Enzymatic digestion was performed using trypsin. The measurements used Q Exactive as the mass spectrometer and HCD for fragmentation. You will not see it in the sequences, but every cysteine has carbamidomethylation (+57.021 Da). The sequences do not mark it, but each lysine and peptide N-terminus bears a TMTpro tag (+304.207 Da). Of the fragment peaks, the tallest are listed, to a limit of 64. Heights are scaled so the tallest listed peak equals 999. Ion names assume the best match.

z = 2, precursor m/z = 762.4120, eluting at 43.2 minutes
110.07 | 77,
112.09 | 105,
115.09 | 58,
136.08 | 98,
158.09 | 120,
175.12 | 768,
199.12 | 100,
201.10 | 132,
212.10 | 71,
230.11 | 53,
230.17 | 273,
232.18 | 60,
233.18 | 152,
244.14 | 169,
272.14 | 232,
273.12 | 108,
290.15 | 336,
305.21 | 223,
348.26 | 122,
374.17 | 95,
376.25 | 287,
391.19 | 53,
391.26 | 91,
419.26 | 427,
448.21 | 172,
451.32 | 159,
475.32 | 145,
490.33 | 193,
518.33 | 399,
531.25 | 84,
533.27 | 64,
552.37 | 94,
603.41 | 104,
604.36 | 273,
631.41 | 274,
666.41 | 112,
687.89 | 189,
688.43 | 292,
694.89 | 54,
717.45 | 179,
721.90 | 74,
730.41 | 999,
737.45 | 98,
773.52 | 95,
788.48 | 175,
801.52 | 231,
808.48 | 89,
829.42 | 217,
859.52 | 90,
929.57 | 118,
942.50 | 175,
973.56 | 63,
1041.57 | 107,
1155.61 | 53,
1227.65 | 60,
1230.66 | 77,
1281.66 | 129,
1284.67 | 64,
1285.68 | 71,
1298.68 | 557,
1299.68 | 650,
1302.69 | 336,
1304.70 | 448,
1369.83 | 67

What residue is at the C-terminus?
Arginine, symbol R.

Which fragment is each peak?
{"175.12": "y1", "290.15": "y2", "391.19": "y3", "448.21": "y4", "419.26": "b1", "518.33": "b2", "631.41": "b3", "688.43": "b4", "801.52": "b5", "929.57": "b6", "158.09": "y1-NH3", "272.14": "y2-H2O", "273.12": "y2-NH3", "374.17": "y3-NH3", "531.25": "y5-CH4SO", "829.42": "y8-CH4SO", "942.50": "y9-CH4SO", "1041.57": "y10-CH4SO", "391.26": "a1", "490.33": "a2", "603.41": "a3", "773.52": "a5", "730.41": "precursor-CH4SO++", "112.09": "immonium R-NH3", "305.21": "cleaved tag"}

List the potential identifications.
NVIGLQM(+15.99)GTN(+0.98)R
Confidence: 99%

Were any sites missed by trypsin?
None were missed.

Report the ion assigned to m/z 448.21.
m/z 448.21 = y4; the last 4 residues (GTNR), charge 1+.

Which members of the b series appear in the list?
b1, b2, b3, b4, b5 and b6.

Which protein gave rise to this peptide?
Transgelin-2 (TAGLN2, P37802), residues 172 to 182.